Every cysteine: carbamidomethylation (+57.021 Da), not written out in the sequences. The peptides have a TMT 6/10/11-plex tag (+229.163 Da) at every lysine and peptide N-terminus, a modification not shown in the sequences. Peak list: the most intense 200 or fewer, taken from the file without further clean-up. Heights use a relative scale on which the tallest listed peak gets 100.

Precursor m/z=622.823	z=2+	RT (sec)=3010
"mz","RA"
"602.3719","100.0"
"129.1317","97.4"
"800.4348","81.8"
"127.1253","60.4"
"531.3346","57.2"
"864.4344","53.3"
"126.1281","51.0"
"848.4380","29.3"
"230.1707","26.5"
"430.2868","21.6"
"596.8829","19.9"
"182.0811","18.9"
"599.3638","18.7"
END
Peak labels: 430.2868 b2 +SL | 531.3346 b3 +T | 602.3719 b4 +A | 230.1707 cleaved tag | 126.1281 tag reporter | 127.1253 tag reporter | 129.1317 tag reporter
Match: SLTADDTHR, probability 0.90
PTMs: only the fixed ones
Chemical formula: C48[13C]4H86N15[15N]O19
Bond coverage: 3 of 8
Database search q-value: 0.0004
From protein: Katanin-interacting protein isoform X1 (katnip, A0A8M1RPB8)
Species: Danio rerio
Observed mass: 1243.631 Da

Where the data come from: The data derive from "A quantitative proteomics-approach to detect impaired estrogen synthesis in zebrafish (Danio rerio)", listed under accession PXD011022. The sample was obtained from Danio rerio. Conditions of this sample: material: testis; time: 21 days exposure. Cleavage enzyme: trypsin. Analysis was carried out on Q Exactive.